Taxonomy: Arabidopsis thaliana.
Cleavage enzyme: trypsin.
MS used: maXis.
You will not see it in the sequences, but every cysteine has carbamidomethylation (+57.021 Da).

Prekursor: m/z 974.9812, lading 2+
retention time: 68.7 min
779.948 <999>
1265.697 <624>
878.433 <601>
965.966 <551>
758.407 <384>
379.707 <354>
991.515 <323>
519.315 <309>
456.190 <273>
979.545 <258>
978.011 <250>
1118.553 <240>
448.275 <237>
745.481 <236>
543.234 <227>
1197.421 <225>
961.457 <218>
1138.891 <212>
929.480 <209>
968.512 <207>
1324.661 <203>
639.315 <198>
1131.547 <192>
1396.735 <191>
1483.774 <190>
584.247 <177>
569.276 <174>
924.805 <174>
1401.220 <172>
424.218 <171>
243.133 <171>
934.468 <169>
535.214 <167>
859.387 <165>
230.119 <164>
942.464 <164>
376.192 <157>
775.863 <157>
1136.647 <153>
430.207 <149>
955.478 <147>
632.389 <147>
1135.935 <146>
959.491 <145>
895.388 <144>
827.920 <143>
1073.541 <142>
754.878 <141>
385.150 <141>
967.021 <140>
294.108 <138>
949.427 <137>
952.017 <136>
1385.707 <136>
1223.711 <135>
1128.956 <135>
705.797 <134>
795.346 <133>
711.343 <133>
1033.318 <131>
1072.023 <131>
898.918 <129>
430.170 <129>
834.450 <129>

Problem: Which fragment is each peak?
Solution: y4 (448.275); y5 (519.315); b5-H2O (535.214); y6 (632.389); y7 (745.481); y15-NH3 2+ (827.920); parent-H2O 2+ (965.966); y10 (1136.647); y11 (1265.697); y12 (1396.735); y13 (1483.774)

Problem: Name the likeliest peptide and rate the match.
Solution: YNTSSMEDLYLLASTLK
Estimated probability: 99%
Alternative assignments: -

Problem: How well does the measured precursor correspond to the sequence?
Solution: Against the calculated m/z of 974.9822, the error is -1.1 ppm.

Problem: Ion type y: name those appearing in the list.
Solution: y4, y5, y6, y7, y10, y11, y12 and y13.